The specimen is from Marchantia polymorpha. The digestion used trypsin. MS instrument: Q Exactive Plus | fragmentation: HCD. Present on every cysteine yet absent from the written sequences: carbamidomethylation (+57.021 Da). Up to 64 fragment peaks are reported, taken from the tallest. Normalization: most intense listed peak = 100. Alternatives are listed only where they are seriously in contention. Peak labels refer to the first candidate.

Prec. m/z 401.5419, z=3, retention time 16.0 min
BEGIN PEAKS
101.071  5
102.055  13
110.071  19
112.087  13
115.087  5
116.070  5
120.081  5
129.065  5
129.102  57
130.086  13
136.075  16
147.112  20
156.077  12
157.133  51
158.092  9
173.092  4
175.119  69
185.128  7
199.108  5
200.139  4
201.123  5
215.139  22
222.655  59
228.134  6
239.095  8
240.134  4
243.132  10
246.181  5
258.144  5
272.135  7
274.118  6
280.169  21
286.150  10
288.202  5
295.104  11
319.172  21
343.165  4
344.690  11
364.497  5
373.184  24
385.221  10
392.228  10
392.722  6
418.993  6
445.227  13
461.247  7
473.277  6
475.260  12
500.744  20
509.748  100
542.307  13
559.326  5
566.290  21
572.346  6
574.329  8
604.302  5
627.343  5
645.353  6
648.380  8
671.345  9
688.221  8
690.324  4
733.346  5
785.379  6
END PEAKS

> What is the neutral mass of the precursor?
Subtract 1.00728 from the m/z and multiply the result by 3: 1201.604 Da.

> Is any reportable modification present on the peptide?
The answer is no.

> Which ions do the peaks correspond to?
102.06 imm E, 112.09 imm R-NH3, 157.13 a2, 158.09 y1-NH3, 175.12 y1, 185.13 b2, 319.17 y3, 445.23 y8++, 475.26 y5, 500.74 y9-H2O++, 509.75 y9++, 566.29 y10++, 604.30 y6, 733.35 y7, 785.38 b7

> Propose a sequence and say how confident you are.
#1 AIEREEGVSGR: 99%

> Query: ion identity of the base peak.
That peak, m/z 509.748, is y9++: the last 9 residues (EREEGVSGR), charge 2+.